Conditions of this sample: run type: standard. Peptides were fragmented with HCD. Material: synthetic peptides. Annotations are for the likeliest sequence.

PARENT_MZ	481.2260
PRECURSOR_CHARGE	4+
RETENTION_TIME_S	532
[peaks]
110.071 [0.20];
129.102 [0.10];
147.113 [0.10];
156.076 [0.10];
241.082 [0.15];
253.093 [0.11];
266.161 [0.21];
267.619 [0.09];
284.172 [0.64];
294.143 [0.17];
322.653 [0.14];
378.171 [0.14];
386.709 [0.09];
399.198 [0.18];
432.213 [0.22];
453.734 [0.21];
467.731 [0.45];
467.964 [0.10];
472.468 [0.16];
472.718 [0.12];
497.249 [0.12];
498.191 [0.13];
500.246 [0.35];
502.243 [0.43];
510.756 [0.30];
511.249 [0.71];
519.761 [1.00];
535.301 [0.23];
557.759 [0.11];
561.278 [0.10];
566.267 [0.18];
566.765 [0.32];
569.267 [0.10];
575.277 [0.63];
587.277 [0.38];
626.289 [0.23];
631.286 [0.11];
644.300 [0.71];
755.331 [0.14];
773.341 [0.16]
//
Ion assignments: y1 +K = 147.113 | y2 +H = 284.172 | y3 +D = 399.198 | y4 +T = 500.246 | y5 +S = 587.277 | y5^2 = 294.143 | y6 +G = 644.300 | y6^2 = 322.653 | y7 +E = 773.341 | b4 = 535.301 | b7^2 +PAC(cam) = 432.213 | b8^2 +A = 467.731 | b9^2 +S = 511.249 | b10^2 +Q = 575.277 | y1-H2O = 129.102 | y2-H2O = 266.161 | y5-H2O = 569.267 | y6-H2O = 626.289 | y7-H2O = 755.331 | y7-H2O^2 = 378.171 | b9-H2O^2 = 502.243 | b10-H2O^2 = 566.267 | b10-NH3^2 = 566.765 | b11-NH3^2 = 631.286 | int(DH) = 253.093 | imm. H = 110.071
Hits: {"YRSKPAC(cam)ASQEGSTDHK": "very high, 99%"}
Chemical formula: C78H124N26O29S
Calculated mass: 1920.8748 Da
Intensity explained: 72%
Bonds covered: 11 of 16
Residues the ladder does not order: Y1-K4, P5-C7